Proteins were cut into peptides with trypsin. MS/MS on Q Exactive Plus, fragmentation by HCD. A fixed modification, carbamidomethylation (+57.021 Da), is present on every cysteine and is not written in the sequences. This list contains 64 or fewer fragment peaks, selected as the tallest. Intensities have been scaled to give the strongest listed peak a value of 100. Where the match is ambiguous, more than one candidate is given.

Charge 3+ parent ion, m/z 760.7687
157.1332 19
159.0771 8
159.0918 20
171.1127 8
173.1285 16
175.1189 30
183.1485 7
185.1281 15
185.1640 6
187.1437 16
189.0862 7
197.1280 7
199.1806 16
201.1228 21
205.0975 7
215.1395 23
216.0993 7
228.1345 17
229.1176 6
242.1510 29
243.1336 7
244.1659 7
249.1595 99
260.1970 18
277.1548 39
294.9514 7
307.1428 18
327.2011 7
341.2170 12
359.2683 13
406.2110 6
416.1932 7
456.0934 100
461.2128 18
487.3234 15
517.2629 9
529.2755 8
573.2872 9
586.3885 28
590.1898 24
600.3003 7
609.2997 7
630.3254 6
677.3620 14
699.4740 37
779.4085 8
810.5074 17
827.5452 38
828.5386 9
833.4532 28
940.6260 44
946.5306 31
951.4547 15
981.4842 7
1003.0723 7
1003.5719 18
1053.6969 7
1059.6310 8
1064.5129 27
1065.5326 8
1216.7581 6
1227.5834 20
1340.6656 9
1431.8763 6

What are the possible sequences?
YLTDDKLSQYLIQLVQVLK
Confidence in the match: 99%

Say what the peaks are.
- 244.1659: y_4^2+
- 249.1595: a_2
- 260.1970: y_2
- 277.1548: b_2
- 327.2011: internal VQV
- 341.2170: internal QLV
- 359.2683: y_3
- 487.3234: y_4
- 586.3885: y_5
- 699.4740: y_6
- 810.5074: y_7-17
- 827.5452: y_7
- 940.6260: y_8
- 1053.6969: y_9
- 1064.5129: b_9
- 1216.7581: y_10
- 1227.5834: b_10
- 1340.6656: b_11
- 1431.8763: y_12
Likely also present: FGANAILGVSLAVCK (2+, m/z 760.43): b_2 205.0975, y_2 307.1428, y_3 406.2110, b_5 461.2128, y_6 677.3620, y_8 833.4532